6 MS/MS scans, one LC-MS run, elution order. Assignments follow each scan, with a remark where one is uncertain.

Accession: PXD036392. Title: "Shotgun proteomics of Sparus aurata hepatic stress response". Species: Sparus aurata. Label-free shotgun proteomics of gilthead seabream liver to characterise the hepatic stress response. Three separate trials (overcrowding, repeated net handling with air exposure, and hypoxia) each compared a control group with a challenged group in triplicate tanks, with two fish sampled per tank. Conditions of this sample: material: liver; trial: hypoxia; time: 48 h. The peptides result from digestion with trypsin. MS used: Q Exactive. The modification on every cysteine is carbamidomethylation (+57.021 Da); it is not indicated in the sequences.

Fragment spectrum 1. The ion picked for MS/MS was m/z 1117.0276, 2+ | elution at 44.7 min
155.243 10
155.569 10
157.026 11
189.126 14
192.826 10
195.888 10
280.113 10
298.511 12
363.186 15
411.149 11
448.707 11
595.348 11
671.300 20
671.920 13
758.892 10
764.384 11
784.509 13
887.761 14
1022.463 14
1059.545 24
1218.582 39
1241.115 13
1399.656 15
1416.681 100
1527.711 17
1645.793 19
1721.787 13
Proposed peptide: AAAESSATQPTPVSGDSEALSEK (0.60)
Annotation: 1416.681 is y14, 1218.582 is y12, 671.300 is b8-H2O, 1645.793 is y16, 1527.711 is y15-NH3, 363.186 is y3, 1399.656 is y14-NH3, 1022.463 is y10

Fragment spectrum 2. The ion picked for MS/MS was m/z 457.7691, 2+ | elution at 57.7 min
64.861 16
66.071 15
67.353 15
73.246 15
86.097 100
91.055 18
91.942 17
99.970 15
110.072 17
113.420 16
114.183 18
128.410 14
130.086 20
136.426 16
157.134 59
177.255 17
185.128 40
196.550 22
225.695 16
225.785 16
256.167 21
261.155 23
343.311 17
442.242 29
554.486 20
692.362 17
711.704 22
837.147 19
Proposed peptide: ALALGDLNK (0.90)
PTMs: none
Theoretical neutral mass: 913.5233 Da
Order not fixed by the main ion series: A1-L2, L4-L7, N8-K9
Annotation: 86.097 is imm. L/I, 157.134 is a2, 185.128 is b2, 261.155 is y2, 256.167 is b3, 130.086 is y1-NH3

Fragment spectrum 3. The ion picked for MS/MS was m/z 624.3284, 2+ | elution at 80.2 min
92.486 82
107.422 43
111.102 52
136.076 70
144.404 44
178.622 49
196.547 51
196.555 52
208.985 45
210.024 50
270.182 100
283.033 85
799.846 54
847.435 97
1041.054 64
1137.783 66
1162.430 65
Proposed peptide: GVLMPM(ox)VETVR (0.60)
Annotation: 270.182 is b3, 847.435 is y7

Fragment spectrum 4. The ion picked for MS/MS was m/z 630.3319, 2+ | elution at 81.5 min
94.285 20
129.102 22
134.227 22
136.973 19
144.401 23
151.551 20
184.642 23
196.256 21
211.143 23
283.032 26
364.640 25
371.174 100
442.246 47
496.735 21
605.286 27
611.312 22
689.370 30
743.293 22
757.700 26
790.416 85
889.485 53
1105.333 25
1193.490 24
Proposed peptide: CPIVTAAVWSR (0.90)
PTMs: only the fixed ones
Theoretical neutral mass: 1258.6492 Da
Order not fixed by the main ion series: C1-I3, A6-R11
Annotation: 371.174 is b3, 790.416 is y7, 889.485 is y8, 689.370 is y6

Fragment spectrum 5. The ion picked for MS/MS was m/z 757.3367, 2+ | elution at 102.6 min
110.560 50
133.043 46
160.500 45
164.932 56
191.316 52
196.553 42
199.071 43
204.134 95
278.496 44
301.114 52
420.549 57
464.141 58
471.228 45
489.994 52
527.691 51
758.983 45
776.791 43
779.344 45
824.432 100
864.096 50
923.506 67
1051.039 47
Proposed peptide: EGDCEVCLSFLGK (0.90)
PTMs: only the fixed ones
Theoretical neutral mass: 1512.6589 Da
Order not fixed by the main ion series: E1-E5, C7-L11, G12-K13
Annotation: 824.432 is y7, 204.134 is y2, 923.506 is y8, 133.043 is imm. C(cam)

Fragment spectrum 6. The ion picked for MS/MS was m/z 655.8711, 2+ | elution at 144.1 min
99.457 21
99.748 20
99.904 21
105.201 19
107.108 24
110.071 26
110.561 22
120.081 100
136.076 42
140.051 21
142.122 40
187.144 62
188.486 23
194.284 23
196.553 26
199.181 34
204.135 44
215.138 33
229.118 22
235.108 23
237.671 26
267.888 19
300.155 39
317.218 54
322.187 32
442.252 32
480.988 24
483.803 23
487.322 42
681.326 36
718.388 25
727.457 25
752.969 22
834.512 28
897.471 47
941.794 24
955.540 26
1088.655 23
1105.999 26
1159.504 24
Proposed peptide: LTDFSFLAVLGK (0.90)
PTMs: none
Theoretical neutral mass: 1309.7282 Da
Order not fixed by the main ion series: L1-T2, D3-F4, S5-L7, A8-V9, G11-K12
Annotation: 120.081 is imm. F, 187.144 is a2, 317.218 is y3, 204.135 is y2, 487.322 is y5, 215.138 is b2, 834.512 is y8